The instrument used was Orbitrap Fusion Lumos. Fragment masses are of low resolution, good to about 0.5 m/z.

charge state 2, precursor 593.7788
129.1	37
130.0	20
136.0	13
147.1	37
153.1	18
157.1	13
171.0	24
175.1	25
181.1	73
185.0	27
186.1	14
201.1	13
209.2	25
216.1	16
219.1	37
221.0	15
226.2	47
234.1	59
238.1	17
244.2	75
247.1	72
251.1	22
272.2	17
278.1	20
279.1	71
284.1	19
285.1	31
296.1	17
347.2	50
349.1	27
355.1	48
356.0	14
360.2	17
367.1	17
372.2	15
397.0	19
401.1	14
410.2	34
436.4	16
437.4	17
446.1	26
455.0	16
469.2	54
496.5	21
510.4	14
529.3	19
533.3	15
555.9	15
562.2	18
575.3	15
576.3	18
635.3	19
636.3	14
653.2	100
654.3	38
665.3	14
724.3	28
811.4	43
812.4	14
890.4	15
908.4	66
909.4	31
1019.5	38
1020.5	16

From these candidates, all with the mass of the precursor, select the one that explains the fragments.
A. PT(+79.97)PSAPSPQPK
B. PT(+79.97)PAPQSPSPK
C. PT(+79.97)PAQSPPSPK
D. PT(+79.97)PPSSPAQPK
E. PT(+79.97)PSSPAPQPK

A
Matching the b and y ions to the spectrum gives 11 for A, 6 for B, 7 for C, 7 for D and 9 for E.

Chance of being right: 0.99
Annotation: 147.1: y1; 244.2: y2; 372.2: y3; 469.2: y4; 653.2: y6; 724.3: y7; 811.4: y8; 908.4: y9; 129.1: y1-H2O; 226.2: y2-H2O; 635.3: y6-H2O; 890.4: y9-H2O; 181.1: b2-H3PO4; 278.1: b3-H3PO4; 533.3: b6-H3PO4; 251.1: a2; 279.1: b2 or y5++; 654.3: y6 iso1; 812.4: y8 iso1; 909.4: y9 iso1